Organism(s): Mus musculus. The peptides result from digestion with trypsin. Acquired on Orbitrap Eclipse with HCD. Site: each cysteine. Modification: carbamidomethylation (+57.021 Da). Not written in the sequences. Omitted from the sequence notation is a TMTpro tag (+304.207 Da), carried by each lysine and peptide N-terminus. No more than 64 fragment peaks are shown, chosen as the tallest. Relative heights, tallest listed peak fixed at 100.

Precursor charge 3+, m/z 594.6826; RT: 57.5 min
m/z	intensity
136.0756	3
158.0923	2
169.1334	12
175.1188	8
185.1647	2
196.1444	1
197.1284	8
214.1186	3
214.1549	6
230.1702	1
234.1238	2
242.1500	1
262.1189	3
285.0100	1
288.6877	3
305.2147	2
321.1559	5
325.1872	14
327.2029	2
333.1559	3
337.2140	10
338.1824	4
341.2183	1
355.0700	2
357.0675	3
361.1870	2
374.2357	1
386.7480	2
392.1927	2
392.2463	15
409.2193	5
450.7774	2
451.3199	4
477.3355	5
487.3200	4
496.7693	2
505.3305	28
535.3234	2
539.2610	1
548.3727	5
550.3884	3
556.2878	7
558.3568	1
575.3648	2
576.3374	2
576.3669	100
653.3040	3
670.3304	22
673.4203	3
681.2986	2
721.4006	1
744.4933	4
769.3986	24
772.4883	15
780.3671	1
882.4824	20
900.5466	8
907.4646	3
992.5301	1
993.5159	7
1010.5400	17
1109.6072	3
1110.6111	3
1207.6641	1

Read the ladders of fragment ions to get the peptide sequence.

Precursor: m/z 594.6826; charge: 3+; neutral mass: 1781.026 Da.

y series, read from the C-terminus, beginning at water plus a proton (19.018):
y1 175.1188: +156.1010 = R
y2 338.1824: +163.0636 = Y
y3 409.2193: +71.0369 = A
y4 556.2878: +147.0685 = F
y5 670.3304: +114.0426 = N
y6 769.3986: +99.0682 = V
y7 882.4824: +113.0838 = L/I
y8 1010.5400: +128.0576 = Q
y9 1109.6072: +99.0672 = V
The gap from the last y ion to the whole peptide (MH+) is 672.43, which corresponds to an unread stretch

With a proton (1.007) as the starting point, the b ladder from the N-terminus reads:
b1 392.2463: +391.2390 = S with the terminal +304.21
b2 505.3305: +113.0842 = L/I
b3 576.3669: +71.0364 = A
b4 673.4203: +97.0534 = P
b5 772.4883: +99.0680 = V
b6 900.5466: +128.0583 = Q

The match is SIAPVQLVNFAYR (calculated mass 1781.016 Da). These steps cannot tell L from I.

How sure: 0.90
Labelled peaks: imm(Y) 136.0756, y1-17 158.0923, int(PV-28) 169.1334, y1 175.1188, int(PV) 197.1284, int(VN) 214.1186, int(QL-28) 214.1549, int(NF-28) 234.1238, int(QL) 242.1500, int(NF) 262.1189, whole tag 305.2147, y2-17 321.1559, int(PVQ) 325.1872, int(LVN) 327.2029, int(NFA) 333.1559, y2 338.1824, int(VQL) 341.2183, int(VNF) 361.1870, y3-17 392.1927, b1 392.2463, y3 409.2193, a2 477.3355, b2-18 487.3200, b2 505.3305, y4-17 539.2610, a3 548.3727, y4 556.2878, b3-18 558.3568, b3 576.3669, y5-17 653.3040, y5 670.3304, b4 673.4203, a5 744.4933, y6 769.3986, b5 772.4883, y7 882.4824, b6 900.5466, y8-17 993.5159, y8 1010.5400, y9 1109.6072, y9 13C 1110.6111